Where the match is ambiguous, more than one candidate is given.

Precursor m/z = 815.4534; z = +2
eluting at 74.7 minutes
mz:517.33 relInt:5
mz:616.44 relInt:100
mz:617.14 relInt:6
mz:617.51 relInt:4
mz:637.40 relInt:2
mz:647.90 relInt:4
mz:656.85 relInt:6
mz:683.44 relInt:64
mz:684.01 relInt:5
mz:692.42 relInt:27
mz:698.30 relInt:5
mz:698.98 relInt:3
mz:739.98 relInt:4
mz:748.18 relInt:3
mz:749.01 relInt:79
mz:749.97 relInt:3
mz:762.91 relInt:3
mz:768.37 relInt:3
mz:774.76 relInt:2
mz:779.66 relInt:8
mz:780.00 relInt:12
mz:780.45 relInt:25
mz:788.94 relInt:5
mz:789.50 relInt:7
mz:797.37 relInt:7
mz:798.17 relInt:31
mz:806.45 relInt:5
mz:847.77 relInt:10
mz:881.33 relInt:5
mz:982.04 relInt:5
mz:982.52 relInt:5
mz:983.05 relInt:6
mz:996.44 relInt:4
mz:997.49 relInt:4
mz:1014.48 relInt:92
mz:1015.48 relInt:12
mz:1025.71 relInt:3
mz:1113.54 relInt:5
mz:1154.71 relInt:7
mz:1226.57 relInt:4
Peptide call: [+304.2071]-VIVPPNTEGTALD (very likely)
Molecular formula: C66[13C]7H121N15[15N]2O24 | Bond coverage: 5 of 12 | Protein: Putative secreted protein (KY5_0310c, A0A291Q1F6) | Location: 590-602 | Observed mass: 1628.892 Da | Peptide ends: one end was not made by the enzyme | Residues the ladder does not order: P4-T7, G9-D13
Assignments:
b2: 517.33
b3: 616.44
p-H2O²⁺: 806.45
y10-H2O: 996.44
y10-NH3: 997.49
y10: 1014.48
y10 13C: 1015.48
b7: 1025.71
y11: 1113.54
b8: 1154.71
y12: 1226.57

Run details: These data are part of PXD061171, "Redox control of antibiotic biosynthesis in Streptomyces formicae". Organism: Streptomyces formicae. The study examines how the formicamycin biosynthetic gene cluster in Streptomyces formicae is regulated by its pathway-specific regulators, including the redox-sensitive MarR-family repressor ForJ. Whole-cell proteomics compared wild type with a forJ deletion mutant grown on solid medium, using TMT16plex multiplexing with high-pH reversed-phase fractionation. Sample details: material: whole-cell biomass; medium: SFM agar; time: 5 days growth. Proteolysis: trypsin. Instrument used: Orbitrap Eclipse. Fragmentation used: CID. Expect fragment mass errors of up to 0.5 m/z.